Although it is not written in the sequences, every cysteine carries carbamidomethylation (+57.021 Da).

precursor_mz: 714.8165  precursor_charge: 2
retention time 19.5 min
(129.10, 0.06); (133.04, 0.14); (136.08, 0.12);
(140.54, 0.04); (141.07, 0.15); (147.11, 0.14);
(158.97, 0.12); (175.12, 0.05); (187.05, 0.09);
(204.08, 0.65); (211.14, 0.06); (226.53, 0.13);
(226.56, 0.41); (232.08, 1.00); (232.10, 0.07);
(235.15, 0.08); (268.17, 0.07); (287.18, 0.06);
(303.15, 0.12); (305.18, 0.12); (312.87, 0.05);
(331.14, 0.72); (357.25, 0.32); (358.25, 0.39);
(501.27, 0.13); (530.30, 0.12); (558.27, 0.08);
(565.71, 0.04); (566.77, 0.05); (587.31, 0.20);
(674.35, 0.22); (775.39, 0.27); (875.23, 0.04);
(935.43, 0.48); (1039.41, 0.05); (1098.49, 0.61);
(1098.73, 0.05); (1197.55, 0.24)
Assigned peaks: {"y1+": 147.11, "y3+": 305.18, "y5+": 530.30, "y6+": 587.31, "y7+": 674.35, "y8+": 775.39, "y9+": 935.43, "y10+": 1098.49, "y11+": 1197.55, "b2+": 232.08, "b3+": 331.14, "y1-H2O+": 129.10, "a1+": 133.04, "a2+": 204.08, "a3+": 303.15, "imm Y": 136.08}
Hits:
- CAVYCTSGPQSAK	firm
Modifications: only the fixed ones | Elemental formula: C58H93N17O21S2 | Monoisotopic mass: 1427.6173 Da | Bonds covered: 9 of 12 | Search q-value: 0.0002 | Precursor neutral mass: 1427.618 Da | Residues the ladder does not order: C1-A2, P9-Q10, S11-A12

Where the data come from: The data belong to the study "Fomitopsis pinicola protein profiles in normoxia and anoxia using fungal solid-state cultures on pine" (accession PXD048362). The sample is from Fomitopsis pinicola. For digestion, trypsin was used. Instrument used: Orbitrap Exploris 480.